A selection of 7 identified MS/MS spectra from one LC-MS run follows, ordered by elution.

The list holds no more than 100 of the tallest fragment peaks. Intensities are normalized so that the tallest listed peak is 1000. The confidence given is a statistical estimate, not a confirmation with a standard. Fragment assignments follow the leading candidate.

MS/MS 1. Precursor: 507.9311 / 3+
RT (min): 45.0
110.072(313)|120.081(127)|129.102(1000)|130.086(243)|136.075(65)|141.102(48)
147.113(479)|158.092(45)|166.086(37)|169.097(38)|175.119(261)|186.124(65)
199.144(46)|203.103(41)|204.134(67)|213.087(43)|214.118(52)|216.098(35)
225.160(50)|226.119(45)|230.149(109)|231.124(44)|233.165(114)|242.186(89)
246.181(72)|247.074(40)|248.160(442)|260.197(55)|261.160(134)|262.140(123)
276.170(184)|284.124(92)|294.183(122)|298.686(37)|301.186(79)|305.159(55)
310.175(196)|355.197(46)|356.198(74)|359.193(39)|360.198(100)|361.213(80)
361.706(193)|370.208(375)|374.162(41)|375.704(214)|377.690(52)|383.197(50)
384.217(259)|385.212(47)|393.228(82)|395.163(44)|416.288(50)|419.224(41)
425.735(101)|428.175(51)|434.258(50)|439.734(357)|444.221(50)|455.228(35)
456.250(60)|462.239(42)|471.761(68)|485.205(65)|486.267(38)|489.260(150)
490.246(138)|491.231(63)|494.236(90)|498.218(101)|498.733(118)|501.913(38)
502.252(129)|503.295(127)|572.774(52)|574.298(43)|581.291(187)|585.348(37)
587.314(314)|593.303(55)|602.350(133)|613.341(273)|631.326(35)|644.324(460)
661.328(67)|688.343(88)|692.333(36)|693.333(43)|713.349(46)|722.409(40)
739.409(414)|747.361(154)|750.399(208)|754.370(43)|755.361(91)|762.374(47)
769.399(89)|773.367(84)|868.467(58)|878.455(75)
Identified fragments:
147.113: y1
262.140: y2
644.324: y6
455.228: y8^2+
613.341: b7
750.399: b8
375.704: b8^2+
878.455: b9
439.734: b9^2+
581.291: b12^2+
688.343: b14^2+
129.102: y1-H2O
130.086: y1-NH3
754.370: y7-H2O
755.361: y7-NH3
377.690: y7-H2O^2+
572.774: b12-NH3^2+
585.348: a7
722.409: a8
502.252: precursor-NH3^3+
216.098: int. AGS
284.124: int. PAD
498.218: int. PADVD
110.072: imm. H
Leading candidate: RIAAGSGHQPADVDK [90%]
Elemental formula: C63H104N22O22; Monoisotopic mass: 1520.7696 Da; Explained intensity: 40%; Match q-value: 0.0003; Measured neutral mass: 1520.771 Da

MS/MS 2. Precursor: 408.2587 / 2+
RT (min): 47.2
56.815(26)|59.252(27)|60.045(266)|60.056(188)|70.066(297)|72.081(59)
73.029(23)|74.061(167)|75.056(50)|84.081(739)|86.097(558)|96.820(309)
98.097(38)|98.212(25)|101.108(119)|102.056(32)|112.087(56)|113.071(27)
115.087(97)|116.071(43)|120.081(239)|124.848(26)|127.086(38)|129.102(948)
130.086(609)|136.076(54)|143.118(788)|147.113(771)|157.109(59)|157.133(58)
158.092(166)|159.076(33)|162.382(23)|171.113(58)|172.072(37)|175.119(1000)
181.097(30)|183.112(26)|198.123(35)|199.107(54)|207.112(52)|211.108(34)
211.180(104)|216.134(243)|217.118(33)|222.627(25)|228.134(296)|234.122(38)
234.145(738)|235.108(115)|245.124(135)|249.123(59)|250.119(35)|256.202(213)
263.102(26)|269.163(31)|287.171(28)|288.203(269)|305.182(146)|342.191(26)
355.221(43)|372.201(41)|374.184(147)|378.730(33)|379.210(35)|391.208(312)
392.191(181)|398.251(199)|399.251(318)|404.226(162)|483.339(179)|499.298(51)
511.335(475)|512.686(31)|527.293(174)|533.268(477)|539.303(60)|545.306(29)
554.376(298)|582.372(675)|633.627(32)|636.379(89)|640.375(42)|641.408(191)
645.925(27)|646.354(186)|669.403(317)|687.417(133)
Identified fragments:
147.113: y1
234.145: y2
305.182: y3
398.251: b4
511.335: b5
582.372: b6
669.403: b7
129.102: y1-H2O
130.086: y1-NH3
216.134: y2-H2O
217.118: y2-NH3
287.171: y3-H2O
483.339: a5
554.376: a6
641.408: a7
399.251: precursor-H2O^2+
60.045: imm. S
84.081: imm. K-NH3
86.097: imm. L/I
101.108: imm. K
112.087: imm. R-NH3
Leading candidate: RLAGLASK [95%]
Elemental formula: C35H66N12O10; Monoisotopic mass: 814.5025 Da; Explained intensity: 50%; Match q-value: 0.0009; Measured neutral mass: 814.503 Da

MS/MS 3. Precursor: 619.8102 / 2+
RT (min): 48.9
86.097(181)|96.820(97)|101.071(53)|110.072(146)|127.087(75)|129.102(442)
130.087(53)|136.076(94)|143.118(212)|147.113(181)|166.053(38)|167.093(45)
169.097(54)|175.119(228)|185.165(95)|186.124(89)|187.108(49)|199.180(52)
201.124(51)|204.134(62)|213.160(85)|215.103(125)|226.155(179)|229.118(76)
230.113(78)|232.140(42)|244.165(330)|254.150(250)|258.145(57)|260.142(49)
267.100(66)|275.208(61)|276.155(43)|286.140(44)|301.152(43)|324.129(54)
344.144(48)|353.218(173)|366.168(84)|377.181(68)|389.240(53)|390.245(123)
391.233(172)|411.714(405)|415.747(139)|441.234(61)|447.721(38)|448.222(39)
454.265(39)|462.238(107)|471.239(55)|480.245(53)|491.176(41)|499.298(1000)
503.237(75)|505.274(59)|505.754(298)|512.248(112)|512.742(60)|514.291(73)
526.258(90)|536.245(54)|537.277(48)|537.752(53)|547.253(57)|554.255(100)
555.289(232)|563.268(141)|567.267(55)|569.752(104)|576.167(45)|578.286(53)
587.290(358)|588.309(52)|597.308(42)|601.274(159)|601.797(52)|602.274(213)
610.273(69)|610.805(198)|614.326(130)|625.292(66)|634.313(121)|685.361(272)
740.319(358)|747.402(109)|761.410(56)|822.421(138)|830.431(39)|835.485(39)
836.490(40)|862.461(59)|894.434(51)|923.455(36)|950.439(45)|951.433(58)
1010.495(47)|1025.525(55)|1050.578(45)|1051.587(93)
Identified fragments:
175.119: y1
499.298: y4
614.326: y5
685.361: y6
822.421: y7
411.714: y7^2+
462.238: y8^2+
1010.495: y9
505.754: y9^2+
563.268: y10^2+
229.118: b2
554.255: b5
625.292: b6
740.319: b7
536.245: b5-H2O
201.124: a2
526.258: a5
610.805: precursor-H2O^2+
324.129: int. HAD
86.097: imm. L/I
101.071: imm. Q
110.072: imm. H
Leading candidate: LDSTHADPQVR [99%]
Elemental formula: C51H83N17O19; Monoisotopic mass: 1237.6051 Da; Explained intensity: 37%; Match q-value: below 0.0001; Measured neutral mass: 1237.606 Da
Further peaks fit a co-eluting peptide: VDEM[+15.9949]LEDSRK [z=2] - y1 147.113, b2 215.103, b3 344.144, y3 390.245, b4 491.176, y4 505.274, y5 634.313, y6 747.402, y7 894.434

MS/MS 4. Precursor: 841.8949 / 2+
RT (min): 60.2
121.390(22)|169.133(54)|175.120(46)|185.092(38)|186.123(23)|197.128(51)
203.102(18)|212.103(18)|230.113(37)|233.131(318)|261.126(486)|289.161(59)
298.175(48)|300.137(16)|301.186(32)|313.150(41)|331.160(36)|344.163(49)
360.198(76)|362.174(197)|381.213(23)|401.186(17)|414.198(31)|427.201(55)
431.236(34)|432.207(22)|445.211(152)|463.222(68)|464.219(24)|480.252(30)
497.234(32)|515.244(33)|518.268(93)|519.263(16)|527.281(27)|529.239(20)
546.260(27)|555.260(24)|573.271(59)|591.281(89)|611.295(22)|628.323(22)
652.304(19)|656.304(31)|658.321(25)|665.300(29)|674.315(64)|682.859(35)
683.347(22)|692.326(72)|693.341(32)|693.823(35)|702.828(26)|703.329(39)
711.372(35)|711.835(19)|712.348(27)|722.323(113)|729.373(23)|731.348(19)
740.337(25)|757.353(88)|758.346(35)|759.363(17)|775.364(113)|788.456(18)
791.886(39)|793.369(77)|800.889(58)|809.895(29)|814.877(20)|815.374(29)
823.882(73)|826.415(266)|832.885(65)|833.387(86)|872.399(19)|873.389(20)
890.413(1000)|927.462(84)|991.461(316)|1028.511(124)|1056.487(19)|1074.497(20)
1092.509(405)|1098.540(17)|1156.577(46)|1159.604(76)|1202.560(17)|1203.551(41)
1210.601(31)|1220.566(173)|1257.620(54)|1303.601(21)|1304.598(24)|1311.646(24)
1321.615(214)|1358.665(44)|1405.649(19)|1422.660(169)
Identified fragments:
175.120: y1
289.161: y2
360.198: y3
431.236: y4
518.268: y5
665.300: y6
722.323: y7
991.461: y10
1092.509: y11
1220.566: y12
1321.615: y13
1422.660: y14
711.835: y14^2+
261.126: b2
362.174: b3
463.222: b4
591.281: b5
692.326: b6
793.369: b7
658.321: y7-CH4SO
826.415: y9-CH4SO
872.399: y9-H2O
927.462: y10-CH4SO
1028.511: y11-CH4SO
1074.497: y11-H2O
1202.560: y12-H2O
1203.551: y12-NH3
1257.620: y13-CH4SO
1303.601: y13-H2O
1304.598: y13-NH3
652.304: y13-H2O^2+
1358.665: y14-CH4SO
702.828: y14-H2O^2+
197.128: b2-CH4SO
298.175: b3-CH4SO
344.163: b3-H2O
445.211: b4-H2O
527.281: b5-CH4SO
573.271: b5-H2O
674.315: b6-H2O
729.373: b7-CH4SO
775.364: b7-H2O
233.131: a2
809.895: precursor-CH4SO^2+
832.885: precursor-H2O^2+
833.387: precursor-NH3^2+
185.092: int. TT-H2O
203.102: int. TT
212.103: int. TQ-H2O
230.113: int. TQ
313.150: int. TTQ-H2O
331.160: int. TTQ
432.207: int. TTQT
703.329: y14-H2O^2+ isotope
Leading candidate: M[+15.9949]LTTQTTPAGM[+15.9949]SAANR [99%]
Elemental formula: C66H115N21O26S2; Monoisotopic mass: 1681.7764 Da; Explained intensity: 67%; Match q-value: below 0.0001; Measured neutral mass: 1681.775 Da

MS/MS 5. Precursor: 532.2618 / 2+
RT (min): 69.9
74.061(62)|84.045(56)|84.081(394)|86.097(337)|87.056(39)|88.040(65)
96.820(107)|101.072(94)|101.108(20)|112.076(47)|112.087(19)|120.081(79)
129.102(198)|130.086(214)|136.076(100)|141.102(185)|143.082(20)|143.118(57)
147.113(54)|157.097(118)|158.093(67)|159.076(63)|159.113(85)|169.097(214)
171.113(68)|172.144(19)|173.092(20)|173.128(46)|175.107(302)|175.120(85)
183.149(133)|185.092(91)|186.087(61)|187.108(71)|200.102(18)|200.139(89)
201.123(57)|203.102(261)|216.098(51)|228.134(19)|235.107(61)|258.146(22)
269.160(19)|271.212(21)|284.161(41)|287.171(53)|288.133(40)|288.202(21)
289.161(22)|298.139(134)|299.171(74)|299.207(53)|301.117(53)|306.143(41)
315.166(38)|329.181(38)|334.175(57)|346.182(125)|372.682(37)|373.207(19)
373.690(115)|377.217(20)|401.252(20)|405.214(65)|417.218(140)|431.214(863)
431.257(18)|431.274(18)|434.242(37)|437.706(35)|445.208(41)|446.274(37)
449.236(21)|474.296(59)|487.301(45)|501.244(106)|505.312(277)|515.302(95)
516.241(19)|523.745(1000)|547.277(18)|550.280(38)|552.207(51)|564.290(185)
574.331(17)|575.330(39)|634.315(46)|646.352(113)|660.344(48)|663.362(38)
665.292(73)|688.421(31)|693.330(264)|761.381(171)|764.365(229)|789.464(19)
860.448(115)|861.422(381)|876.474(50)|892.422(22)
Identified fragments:
175.120: y1
289.161: y3
346.182: y4
417.218: y5
564.290: y6
693.330: y7
764.365: y8
861.422: y9
431.214: y9^2+
203.102: b2
158.093: y1-NH3
185.092: b2-H2O
74.061: a1
175.107: a2
523.745: precursor-NH3^2+
141.102: int. PA-CO
169.097: int. PA
186.087: int. AGG
298.139: int. PAE
445.208: int. PAEF
516.241: int. PAEFA
84.045: imm. E-H2O
112.087: imm. R-NH3
120.081: imm. F
Leading candidate: TTPAEFAGGGR [99%]
Elemental formula: C45H70N14O16; Monoisotopic mass: 1062.5094 Da; Explained intensity: 49%; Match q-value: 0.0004; Measured neutral mass: 1062.509 Da

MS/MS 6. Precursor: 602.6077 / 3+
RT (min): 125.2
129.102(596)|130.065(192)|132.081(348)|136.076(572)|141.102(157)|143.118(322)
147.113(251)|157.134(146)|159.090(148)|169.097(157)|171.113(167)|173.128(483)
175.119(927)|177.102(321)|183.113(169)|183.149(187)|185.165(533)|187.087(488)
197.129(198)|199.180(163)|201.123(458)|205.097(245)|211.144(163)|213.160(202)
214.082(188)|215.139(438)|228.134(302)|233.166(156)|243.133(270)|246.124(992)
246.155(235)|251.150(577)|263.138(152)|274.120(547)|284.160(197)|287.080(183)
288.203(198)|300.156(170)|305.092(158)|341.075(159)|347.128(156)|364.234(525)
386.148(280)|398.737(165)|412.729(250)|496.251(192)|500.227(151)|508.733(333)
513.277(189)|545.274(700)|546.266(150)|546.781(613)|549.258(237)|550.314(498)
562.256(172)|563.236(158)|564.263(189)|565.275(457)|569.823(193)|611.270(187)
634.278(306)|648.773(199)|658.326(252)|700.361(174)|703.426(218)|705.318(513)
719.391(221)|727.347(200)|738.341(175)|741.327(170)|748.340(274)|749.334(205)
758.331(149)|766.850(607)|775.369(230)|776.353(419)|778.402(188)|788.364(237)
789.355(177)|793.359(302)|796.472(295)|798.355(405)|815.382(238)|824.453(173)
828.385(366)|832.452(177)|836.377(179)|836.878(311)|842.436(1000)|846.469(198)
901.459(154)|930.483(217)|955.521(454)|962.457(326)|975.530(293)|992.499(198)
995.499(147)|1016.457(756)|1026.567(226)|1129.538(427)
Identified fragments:
175.119: y1
246.155: y2
727.347: y6
828.385: y7
1016.457: y9
508.733: y9^2+
1129.538: y10
565.275: y10^2+
658.326: y12^2+
738.341: y13^2+
766.850: y14^2+
274.120: b2
758.331: y14-NH3^2+
246.124: a2
287.080: int. GC[+57.0215]S-H2O
305.092: int. GC[+57.0215]S
159.090: imm. W
Leading candidate: SWGC[+57.0215]SVIGMTNHTEAR [99%]
Elemental formula: C74H116N24O25S2; Monoisotopic mass: 1804.7985 Da; Explained intensity: 23%; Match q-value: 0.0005; Measured neutral mass: 1804.801 Da

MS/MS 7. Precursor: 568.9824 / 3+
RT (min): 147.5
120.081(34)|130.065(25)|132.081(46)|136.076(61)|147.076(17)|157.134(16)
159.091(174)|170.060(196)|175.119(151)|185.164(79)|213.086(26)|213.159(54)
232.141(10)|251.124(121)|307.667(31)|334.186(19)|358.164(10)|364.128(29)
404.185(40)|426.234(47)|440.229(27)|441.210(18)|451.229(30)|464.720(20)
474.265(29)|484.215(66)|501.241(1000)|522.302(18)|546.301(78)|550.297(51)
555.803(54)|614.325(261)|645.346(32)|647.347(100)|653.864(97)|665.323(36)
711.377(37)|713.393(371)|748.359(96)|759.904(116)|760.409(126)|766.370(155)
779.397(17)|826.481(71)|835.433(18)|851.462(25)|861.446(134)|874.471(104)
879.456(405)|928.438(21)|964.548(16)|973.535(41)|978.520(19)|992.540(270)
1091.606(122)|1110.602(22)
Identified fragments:
175.119: y1
404.185: y3
501.241: y4
251.124: y4^2+
614.325: y5
307.667: y5^2+
713.393: y6
826.481: y7
451.229: b4
550.297: b5
665.323: b6
766.370: b7
879.456: b8
440.229: b8^2+
992.540: b9
1091.606: b10
484.215: y4-NH3
748.359: b7-H2O
861.446: b8-H2O
157.134: a2
522.302: a5
851.462: a8
964.548: a9
185.164: int. IV-CO
213.159: int. IV
Leading candidate: LAEHVDTLIVIPNDR [99%]
Elemental formula: C75H125N21O24; Monoisotopic mass: 1703.9206 Da; Explained intensity: 69%; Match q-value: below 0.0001; Measured neutral mass: 1703.925 Da
Further peaks fit a co-eluting peptide: WPDPVHVNITGGGVTR [z=3] - y6 546.301, y7 647.347, y9 874.471, y10 973.535, y11 1110.602

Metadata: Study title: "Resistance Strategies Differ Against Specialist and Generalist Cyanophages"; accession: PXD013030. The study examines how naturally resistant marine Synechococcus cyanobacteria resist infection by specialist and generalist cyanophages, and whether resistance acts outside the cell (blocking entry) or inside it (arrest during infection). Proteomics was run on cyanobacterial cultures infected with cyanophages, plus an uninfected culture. Protein digestion was performed with trypsin. The mass spectrometer used was Q Exactive, with HCD as the fragmentation method.